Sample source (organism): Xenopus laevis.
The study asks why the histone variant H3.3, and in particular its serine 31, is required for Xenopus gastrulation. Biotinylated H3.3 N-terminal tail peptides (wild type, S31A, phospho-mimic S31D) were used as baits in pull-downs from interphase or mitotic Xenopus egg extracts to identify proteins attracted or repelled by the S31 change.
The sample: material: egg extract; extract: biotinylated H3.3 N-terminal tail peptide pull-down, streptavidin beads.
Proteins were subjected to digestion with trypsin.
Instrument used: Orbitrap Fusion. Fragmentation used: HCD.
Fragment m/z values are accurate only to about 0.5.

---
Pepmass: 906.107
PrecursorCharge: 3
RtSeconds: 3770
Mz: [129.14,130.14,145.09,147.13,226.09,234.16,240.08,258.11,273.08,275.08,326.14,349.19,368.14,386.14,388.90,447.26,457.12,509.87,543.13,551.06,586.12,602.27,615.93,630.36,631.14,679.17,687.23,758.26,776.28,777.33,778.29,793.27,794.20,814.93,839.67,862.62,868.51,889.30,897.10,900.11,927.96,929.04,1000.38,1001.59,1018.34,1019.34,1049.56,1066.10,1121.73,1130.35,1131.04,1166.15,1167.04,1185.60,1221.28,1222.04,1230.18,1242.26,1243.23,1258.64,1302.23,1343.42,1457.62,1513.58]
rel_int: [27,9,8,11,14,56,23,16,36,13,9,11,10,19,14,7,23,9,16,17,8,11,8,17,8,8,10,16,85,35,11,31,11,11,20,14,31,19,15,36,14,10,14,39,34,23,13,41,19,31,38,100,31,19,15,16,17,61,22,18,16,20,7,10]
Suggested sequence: (ac)-ASGQAEEFRPVELGGQELPKSDDSK
Confidence: 99%
Monoisotopic mass: 2715.2988 Da
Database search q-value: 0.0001
Protein: MGC68514 protein (tprg1.L, Q6P416)
Residues: 2-26
Annotated peaks: y1 = 147.13, y2 = 234.16, b3-H2O = 240.08, b3 = 258.11, y3 = 349.19, b4-H2O = 368.14, b4 = 386.14, y7++ = 388.90, y4-NH3 = 447.26, b5 = 457.12, b9++ or y9++ = 509.87, y5 = 551.06, b6 = 586.12, y11++ = 602.27, y6 = 679.17, y13++ or a7 = 687.23, y7-H2O = 758.26, y7 = 776.28, y7 M+1 = 777.33, y23+++ = 839.67, y24+++ = 868.51, y8 = 889.30, precursor-H2O+++ = 900.11, y17++ = 927.96, b9-H2O or y9-H2O = 1000.38, y18++ = 1001.59, y9 or b9 = 1018.34, y19++ = 1066.10, y20++ = 1131.04, y21++ = 1166.15, y22++ = 1230.18, b23++ = 1242.26, y23++ = 1258.64, y24++ = 1302.23, b12 = 1343.42, b14 = 1513.58